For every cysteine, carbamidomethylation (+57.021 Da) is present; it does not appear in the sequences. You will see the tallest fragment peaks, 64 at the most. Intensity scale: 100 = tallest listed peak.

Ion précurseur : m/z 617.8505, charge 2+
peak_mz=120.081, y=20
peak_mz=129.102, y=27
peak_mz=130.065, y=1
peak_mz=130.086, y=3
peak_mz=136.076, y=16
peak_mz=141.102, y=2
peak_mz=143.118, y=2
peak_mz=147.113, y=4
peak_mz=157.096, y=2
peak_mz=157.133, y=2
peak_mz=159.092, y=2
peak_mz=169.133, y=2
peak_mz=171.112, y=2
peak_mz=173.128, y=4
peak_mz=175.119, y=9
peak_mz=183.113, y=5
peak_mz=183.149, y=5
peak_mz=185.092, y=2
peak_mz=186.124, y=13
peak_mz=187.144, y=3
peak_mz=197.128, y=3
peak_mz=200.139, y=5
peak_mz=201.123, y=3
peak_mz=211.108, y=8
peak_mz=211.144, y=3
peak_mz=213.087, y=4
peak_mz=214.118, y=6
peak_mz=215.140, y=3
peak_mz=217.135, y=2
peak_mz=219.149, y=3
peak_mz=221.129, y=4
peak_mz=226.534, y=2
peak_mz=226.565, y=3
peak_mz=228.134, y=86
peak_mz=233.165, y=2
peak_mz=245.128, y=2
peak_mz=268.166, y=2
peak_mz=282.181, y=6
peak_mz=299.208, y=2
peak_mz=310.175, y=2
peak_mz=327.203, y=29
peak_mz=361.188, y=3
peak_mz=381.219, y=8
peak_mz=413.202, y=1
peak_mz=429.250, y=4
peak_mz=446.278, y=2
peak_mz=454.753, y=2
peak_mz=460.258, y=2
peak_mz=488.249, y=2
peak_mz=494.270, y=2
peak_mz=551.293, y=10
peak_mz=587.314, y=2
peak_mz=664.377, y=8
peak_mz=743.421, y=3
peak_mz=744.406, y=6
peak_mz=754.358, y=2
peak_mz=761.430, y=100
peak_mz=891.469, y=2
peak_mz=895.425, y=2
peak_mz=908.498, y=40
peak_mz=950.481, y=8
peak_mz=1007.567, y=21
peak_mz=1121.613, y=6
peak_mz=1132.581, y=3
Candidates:
- INVFPLGGYVR 99%
Mods: none; Formula: C59H91N15O14; Share of listed intensity explained: 78%; Bond coverage: 8 of 10; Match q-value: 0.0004; Source protein: Membrane-associated Zn-dependent protease (Ferpe_1301, H9UCY5); Residues: 59-69; Organism: Fervidobacterium pennivorans; Precursor neutral mass: 1233.686 Da; Order not fixed by the main ion series: G8-V10
Peaks accounted for:
peak_mz=120.081, y=20, label=immonium F
peak_mz=129.102, y=27, label=?
peak_mz=130.065, y=1, label=?
peak_mz=130.086, y=3, label=?
peak_mz=136.076, y=16, label=immonium Y
peak_mz=141.102, y=2, label=?
peak_mz=143.118, y=2, label=internal-LG-CO
peak_mz=147.113, y=4, label=?
peak_mz=157.096, y=2, label=?
peak_mz=157.133, y=2, label=?
peak_mz=159.092, y=2, label=?
peak_mz=169.133, y=2, label=?
peak_mz=171.112, y=2, label=internal-LG
peak_mz=173.128, y=4, label=?
peak_mz=175.119, y=9, label=y1
peak_mz=183.113, y=5, label=?
peak_mz=183.149, y=5, label=internal-PL-CO
peak_mz=185.092, y=2, label=?
peak_mz=186.124, y=13, label=internal-NV-CO
peak_mz=187.144, y=3, label=?
peak_mz=197.128, y=3, label=?
peak_mz=200.139, y=5, label=a2
peak_mz=201.123, y=3, label=?
peak_mz=211.108, y=8, label=b2-NH3
peak_mz=211.144, y=3, label=internal-PL
peak_mz=213.087, y=4, label=?
peak_mz=214.118, y=6, label=internal-NV
peak_mz=215.140, y=3, label=?
peak_mz=217.135, y=2, label=internal-FP-CO
peak_mz=219.149, y=3, label=?
peak_mz=221.129, y=4, label=?
peak_mz=226.534, y=2, label=?
peak_mz=226.565, y=3, label=?
peak_mz=228.134, y=86, label=b2
peak_mz=233.165, y=2, label=?
peak_mz=245.128, y=2, label=internal-FP
peak_mz=268.166, y=2, label=internal-PLG
peak_mz=282.181, y=6, label=?
peak_mz=299.208, y=2, label=a3
peak_mz=310.175, y=2, label=b3-NH3
peak_mz=327.203, y=29, label=b3
peak_mz=361.188, y=3, label=internal-NVF
peak_mz=381.219, y=8, label=y7^2
peak_mz=413.202, y=1, label=?
peak_mz=429.250, y=4, label=?
peak_mz=446.278, y=2, label=?
peak_mz=454.753, y=2, label=y8^2
peak_mz=460.258, y=2, label=?
peak_mz=488.249, y=2, label=internal-PLGGY
peak_mz=494.270, y=2, label=y4
peak_mz=551.293, y=10, label=y5
peak_mz=587.314, y=2, label=?
peak_mz=664.377, y=8, label=y6
peak_mz=743.421, y=3, label=?
peak_mz=744.406, y=6, label=y7-NH3
peak_mz=754.358, y=2, label=?
peak_mz=761.430, y=100, label=y7
peak_mz=891.469, y=2, label=y8-NH3
peak_mz=895.425, y=2, label=?
peak_mz=908.498, y=40, label=y8
peak_mz=950.481, y=8, label=?
peak_mz=1007.567, y=21, label=y9
peak_mz=1121.613, y=6, label=y10
peak_mz=1132.581, y=3, label=?

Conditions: The sample is from Fervidobacterium pennivorans DSM 9078. Sample conditions: strain: DSM 9078; genome: CP003260. For digestion, trypsin was used. The instrument used was Orbitrap Exploris 480.